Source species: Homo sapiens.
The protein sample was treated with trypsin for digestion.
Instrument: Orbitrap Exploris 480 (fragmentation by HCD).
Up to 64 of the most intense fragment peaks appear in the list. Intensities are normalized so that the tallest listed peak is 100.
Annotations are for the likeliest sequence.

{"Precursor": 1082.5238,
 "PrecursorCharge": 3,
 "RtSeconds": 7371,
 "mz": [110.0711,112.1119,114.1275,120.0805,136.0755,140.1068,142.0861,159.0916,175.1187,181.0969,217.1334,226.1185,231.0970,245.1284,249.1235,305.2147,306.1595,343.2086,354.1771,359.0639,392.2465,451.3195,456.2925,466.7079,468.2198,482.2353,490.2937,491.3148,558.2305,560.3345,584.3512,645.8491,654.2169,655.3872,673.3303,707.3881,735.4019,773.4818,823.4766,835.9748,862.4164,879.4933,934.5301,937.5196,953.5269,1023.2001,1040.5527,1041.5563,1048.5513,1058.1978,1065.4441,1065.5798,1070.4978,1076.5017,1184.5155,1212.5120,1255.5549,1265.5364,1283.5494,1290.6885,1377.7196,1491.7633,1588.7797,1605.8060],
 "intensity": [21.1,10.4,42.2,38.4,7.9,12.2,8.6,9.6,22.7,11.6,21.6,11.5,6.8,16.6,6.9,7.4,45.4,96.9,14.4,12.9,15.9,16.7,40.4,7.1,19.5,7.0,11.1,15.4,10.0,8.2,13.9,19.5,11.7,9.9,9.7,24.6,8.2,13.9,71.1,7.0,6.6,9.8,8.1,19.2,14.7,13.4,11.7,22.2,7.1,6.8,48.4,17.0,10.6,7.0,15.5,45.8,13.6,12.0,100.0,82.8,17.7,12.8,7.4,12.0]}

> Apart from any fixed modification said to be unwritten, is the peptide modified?
Yes, it is modified: a TMTpro tag on the N-terminus and phosphorylation on Y5.

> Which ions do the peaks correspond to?
175.1187 -> y1; 343.2086 -> y3; 456.2925 -> y4; 584.3512 -> y5; 655.3872 -> y6; 823.4766 -> y8; 937.5196 -> y9; 1065.5798 -> y10; 1290.6885 -> y12; 645.8491 -> y12^2; 1377.7196 -> y13; 1491.7633 -> y14; 1605.8060 -> y15; 392.2465 -> b1; 491.3148 -> b2; 707.3881 -> b4; 1065.4441 -> b6; 1212.5120 -> b7; 1283.5494 -> b8; 1048.5513 -> y10-NH3; 1588.7797 -> y15-NH3; 1265.5364 -> b8-H2O; 1184.5155 -> a7; 1255.5549 -> a8; 217.1334 -> int. PF-CO; 226.1185 -> int. PQ; 245.1284 -> int. PF; 354.1771 -> int. PQQ; 359.0639 -> int. DY(ph); 468.2198 -> int. PQQN; 673.3303 -> int. PFLNNS; 120.0805 -> immonium F; 136.0755 -> immonium Y; 305.2147 -> whole tag

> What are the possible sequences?
  (tmtpro)-SVTDY(ph)DFAPFLNNSPQQNPAAQIPAR	near certain, 99%